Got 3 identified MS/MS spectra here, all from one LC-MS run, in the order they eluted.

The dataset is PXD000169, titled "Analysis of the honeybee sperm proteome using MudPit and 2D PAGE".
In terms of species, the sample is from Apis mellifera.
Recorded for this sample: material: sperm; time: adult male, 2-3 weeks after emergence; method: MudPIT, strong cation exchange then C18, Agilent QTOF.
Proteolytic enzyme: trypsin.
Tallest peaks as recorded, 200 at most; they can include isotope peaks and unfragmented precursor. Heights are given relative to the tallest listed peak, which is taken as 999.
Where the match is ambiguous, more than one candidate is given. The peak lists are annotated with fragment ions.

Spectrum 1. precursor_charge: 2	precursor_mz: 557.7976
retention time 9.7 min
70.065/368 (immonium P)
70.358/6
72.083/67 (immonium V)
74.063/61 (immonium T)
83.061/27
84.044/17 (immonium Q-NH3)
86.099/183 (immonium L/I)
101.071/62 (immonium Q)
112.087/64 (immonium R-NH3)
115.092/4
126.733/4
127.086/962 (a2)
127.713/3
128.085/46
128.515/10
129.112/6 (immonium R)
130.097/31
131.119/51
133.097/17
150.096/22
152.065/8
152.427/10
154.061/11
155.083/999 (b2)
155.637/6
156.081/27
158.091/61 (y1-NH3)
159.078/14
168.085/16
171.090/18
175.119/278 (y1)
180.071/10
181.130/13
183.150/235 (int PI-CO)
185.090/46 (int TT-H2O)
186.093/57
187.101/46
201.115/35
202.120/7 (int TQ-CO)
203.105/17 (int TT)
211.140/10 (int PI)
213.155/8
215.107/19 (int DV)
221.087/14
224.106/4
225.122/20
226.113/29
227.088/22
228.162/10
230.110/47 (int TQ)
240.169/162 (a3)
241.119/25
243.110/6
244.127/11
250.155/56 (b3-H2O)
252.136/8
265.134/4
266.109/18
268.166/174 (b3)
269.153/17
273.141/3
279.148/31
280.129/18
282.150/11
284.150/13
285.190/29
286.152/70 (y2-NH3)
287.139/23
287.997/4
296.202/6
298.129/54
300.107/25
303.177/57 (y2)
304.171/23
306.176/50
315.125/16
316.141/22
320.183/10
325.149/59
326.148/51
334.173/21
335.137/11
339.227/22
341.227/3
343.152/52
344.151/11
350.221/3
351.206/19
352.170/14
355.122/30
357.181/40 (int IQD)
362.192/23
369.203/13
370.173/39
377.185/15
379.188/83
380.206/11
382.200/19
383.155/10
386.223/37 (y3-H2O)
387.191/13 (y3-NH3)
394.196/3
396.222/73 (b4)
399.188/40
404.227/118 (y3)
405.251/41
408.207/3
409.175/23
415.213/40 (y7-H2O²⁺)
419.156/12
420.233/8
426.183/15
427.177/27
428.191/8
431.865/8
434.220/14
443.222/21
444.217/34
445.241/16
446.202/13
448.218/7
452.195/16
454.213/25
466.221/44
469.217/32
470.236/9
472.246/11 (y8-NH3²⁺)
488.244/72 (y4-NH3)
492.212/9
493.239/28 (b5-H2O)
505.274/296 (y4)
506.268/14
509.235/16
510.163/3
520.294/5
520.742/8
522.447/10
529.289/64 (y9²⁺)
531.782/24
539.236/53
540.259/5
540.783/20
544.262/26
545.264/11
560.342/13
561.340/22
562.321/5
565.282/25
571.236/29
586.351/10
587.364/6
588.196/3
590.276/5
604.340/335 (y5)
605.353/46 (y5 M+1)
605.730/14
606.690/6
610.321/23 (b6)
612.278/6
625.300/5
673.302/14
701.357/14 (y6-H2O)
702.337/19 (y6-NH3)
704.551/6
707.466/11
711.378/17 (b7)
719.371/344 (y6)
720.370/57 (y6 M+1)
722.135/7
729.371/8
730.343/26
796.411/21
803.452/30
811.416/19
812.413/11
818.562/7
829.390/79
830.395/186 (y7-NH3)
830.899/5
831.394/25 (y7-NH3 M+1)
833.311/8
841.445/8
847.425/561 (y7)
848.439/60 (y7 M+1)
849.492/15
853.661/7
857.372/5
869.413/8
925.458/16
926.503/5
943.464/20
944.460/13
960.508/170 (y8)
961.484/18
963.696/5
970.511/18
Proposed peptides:
* GPIQDVTTQR (high, 99%)

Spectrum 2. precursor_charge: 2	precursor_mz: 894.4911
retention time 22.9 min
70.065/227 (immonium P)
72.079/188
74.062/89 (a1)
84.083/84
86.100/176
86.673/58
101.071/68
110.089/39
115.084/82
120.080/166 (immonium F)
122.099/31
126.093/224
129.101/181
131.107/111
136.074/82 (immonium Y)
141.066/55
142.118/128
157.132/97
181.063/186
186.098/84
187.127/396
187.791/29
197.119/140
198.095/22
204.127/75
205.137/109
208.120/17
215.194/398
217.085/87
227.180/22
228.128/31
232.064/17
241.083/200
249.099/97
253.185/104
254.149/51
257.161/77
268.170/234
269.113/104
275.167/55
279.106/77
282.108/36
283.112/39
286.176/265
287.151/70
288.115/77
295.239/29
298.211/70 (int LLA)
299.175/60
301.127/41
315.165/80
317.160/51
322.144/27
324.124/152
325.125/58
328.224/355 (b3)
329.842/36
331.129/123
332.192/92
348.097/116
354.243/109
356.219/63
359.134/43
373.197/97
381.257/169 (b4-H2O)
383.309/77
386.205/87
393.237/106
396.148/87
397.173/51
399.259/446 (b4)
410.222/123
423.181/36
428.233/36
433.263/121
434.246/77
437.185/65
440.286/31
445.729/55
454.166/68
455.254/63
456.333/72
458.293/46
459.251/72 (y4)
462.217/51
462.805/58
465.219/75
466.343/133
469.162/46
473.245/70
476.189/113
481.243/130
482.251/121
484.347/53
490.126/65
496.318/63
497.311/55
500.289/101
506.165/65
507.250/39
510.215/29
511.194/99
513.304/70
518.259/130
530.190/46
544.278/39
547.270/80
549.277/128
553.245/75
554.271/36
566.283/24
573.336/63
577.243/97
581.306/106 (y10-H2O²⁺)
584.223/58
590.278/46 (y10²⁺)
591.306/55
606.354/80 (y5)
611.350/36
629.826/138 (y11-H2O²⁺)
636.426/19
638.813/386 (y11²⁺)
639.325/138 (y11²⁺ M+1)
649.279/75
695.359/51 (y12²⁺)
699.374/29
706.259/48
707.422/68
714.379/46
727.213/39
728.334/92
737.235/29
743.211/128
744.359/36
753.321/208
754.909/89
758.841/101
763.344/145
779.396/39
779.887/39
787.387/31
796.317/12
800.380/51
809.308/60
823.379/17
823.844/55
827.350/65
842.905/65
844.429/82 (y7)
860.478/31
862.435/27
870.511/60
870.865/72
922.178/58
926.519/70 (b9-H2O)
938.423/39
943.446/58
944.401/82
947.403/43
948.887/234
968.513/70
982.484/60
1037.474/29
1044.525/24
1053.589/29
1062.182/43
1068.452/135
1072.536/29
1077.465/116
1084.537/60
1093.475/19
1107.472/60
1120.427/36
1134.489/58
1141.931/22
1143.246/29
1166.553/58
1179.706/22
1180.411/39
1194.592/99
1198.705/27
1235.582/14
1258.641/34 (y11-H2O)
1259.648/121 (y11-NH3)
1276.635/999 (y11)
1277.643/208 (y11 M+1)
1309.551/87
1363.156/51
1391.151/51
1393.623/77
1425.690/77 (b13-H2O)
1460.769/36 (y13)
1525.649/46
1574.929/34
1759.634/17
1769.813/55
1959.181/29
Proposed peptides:
* TLLALPATYHTFNGLR (fairly high, 90%)

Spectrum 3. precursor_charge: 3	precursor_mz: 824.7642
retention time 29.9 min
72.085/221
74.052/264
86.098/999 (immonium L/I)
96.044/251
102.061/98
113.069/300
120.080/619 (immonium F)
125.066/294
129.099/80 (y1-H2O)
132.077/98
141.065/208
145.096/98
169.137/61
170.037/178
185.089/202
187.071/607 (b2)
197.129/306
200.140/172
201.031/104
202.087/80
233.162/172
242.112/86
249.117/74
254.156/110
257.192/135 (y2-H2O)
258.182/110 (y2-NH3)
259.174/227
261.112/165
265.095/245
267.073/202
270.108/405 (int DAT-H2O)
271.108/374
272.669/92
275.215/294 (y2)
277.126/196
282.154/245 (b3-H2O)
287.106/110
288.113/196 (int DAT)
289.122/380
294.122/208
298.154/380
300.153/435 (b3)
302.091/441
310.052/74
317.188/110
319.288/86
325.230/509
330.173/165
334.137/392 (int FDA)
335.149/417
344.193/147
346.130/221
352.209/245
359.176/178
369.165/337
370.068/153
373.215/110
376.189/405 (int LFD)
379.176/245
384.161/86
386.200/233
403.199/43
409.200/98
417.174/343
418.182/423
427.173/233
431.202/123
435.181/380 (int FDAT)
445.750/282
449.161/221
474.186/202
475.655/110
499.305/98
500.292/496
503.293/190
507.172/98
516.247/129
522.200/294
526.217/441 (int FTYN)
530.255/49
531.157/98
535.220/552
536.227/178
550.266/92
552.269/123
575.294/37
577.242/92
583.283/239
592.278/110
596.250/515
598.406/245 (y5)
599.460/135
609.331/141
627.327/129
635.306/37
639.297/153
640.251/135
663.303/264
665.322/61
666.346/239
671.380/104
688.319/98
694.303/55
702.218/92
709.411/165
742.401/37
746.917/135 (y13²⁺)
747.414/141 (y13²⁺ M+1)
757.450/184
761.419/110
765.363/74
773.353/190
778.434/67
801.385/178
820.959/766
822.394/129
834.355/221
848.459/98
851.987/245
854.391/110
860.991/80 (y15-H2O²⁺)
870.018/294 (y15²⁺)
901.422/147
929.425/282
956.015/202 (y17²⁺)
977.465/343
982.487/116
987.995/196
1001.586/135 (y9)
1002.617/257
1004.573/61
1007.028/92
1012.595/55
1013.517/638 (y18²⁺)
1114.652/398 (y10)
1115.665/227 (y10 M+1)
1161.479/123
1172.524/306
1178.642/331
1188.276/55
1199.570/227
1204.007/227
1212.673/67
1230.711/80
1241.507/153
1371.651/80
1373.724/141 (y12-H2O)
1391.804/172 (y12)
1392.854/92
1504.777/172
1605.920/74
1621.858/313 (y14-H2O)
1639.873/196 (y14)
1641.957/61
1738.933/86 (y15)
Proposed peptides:
* GELFDATVFTYNITNSTPLLKK (fairly high, 90%)